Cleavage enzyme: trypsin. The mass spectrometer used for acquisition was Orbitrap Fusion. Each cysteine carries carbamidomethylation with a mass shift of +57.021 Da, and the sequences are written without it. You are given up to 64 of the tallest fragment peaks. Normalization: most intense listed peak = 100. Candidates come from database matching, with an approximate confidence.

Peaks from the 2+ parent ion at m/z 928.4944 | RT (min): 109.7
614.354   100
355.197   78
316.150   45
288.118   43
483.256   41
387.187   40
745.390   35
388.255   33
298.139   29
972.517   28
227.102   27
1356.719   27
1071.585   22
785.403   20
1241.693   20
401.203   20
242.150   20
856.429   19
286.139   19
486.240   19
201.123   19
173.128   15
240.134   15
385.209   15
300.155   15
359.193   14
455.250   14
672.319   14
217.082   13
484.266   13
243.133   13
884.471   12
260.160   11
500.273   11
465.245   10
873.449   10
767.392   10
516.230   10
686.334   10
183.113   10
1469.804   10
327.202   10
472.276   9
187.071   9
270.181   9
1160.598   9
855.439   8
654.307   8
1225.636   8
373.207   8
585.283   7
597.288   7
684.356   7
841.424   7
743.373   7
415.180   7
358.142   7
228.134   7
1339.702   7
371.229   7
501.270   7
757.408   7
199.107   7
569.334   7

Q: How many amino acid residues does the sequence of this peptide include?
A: 17 residues in total.

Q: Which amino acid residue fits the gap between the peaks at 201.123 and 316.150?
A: That is a gap of 115.027, so it matches aspartate (D) (residue mass 115.027).

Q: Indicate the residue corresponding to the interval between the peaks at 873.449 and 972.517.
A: A difference of 99.068 is observed; it matches valine (V), residue mass 99.068.

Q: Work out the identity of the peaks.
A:
260.160	y2
388.255	y3
614.354	y5
745.390	y6
873.449	y7
972.517	y8
1071.585	y9
1241.693	y11
1356.719	y12
1469.804	y13
201.123	b2
316.150	b3
387.187	b4
500.273	b5
672.319	b7
785.403	b8
884.471	b9
1339.702	b13
242.150	y2-18
243.133	y2-17
371.229	y3-17
855.439	y7-18
856.429	y7-17
183.113	b2-18
298.139	b3-18
597.288	b6-18
654.307	b7-18
767.392	b8-18
173.128	a2
359.193	a4
472.276	a5
757.408	a8
187.071	DA internal
199.107	PE-28 internal
217.082	TD internal
227.102	PE internal
228.134	VQ internal
270.181	GLV internal
286.139	LDG internal
288.118	TDA internal
300.155	DAL internal
327.202	VVQ internal
355.197	PEK internal
358.142	MPE internal
385.209	DGLV internal
401.203	TDAL internal
415.180	DALD internal
483.256	PEKQ internal
486.240	MPEK internal

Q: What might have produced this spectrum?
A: VTDALDGLVVQMPEKQI
Conf.: 0.99
Alternative assignments: -

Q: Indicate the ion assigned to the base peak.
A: What appears at m/z 614.354 is y5, namely the last 5 residues (PEKQI), charge 1+.